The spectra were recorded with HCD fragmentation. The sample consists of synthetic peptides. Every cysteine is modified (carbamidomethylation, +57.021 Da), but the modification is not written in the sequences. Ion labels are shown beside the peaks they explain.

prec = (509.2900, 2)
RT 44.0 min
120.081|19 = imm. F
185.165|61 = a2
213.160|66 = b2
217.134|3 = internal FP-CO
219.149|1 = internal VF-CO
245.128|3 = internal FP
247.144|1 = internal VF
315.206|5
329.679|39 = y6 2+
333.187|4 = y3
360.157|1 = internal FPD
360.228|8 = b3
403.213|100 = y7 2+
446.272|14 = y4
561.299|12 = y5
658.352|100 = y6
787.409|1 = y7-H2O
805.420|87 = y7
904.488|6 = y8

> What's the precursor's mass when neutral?
1016.565 Da. Working: subtract the proton mass 1.00728 from the m/z, then multiply by 2.

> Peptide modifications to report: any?
No, there is none to report.

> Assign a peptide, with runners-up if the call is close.
LVFPDLGTR - almost certain

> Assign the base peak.
mz=658.352; ion=y6; description=the last 6 residues (PDLGTR), charge 1+

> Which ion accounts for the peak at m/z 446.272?
m/z 446.272 is labelled y4, which refers to the last 4 residues (LGTR), charge 1+.

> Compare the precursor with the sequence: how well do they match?
Calc. m/z 509.2900, error 0.0 ppm.